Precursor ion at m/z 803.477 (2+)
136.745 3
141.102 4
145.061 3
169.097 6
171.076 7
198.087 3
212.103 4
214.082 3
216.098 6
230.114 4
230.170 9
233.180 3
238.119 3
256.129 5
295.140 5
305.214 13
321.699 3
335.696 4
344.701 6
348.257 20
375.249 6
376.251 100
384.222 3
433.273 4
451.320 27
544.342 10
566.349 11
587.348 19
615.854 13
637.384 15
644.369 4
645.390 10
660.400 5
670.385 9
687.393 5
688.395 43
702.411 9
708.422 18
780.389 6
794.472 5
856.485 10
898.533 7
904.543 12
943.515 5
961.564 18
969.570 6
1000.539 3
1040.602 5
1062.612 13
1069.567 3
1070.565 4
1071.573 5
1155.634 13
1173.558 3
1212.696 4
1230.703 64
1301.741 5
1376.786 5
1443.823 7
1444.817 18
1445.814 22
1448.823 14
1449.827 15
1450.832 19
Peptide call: [TMTpro]-APATGPVAADK[TMTpro] [99%]
Modifications: a TMTpro tag on the N-terminus and a TMTpro tag on K11 | Molecular formula: C59[13C]14H122N14[15N]4O21 | Theoretical neutral mass: 1604.9383 Da | Share of listed intensity explained: 59% | Backbone bonds with an ion: 8 of 10 | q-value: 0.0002 | Residues the ladder does not order: P2-A3, P6-V7
Ion assignments:
| m/z | ion |
|---|---|
| 141.10 | int(PA-CO) |
| 169.10 | int(PA) |
| 212.10 | int(ATG-H2O) |
| 230.11 | int(ATG) |
| 238.12 | int(TGP-H2O) |
| 256.13 | int(TGP) |
| 305.21 | tag ion |
| 348.26 | a(1)+ |
| 376.25 | b(1)+ |
| 451.32 | y(1)+ |
| 544.34 | b(3)+ |
| 566.35 | y(2)+ |
| 615.85 | y(10)++ |
| 637.38 | y(3)+ |
| 645.39 | b(4)+ |
| 702.41 | b(5)+ |
| 708.42 | y(4)+ |
| 794.47 | precursor-H2O++ |
| 898.53 | b(7)+ |
| 904.54 | y(6)+ |
| 961.56 | y(7)+ |
| 969.57 | b(8)+ |
| 1040.60 | b(9)+ |
| 1062.61 | y(8)+ |
| 1155.63 | b(10)+ |
| 1212.70 | y(10)-H2O+ |
| 1230.70 | y(10)+ |

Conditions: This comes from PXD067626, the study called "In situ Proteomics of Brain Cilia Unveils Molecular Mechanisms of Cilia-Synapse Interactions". The biological material was derived from Mus musculus. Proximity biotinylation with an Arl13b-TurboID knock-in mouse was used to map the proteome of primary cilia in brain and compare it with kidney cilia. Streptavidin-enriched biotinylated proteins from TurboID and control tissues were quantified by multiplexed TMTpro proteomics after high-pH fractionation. Sample details: extract: streptavidin-enriched biotinylated proteins; fraction: fraction 5. The sample was digested using trypsin. For these spectra the fragmentation method was HCD.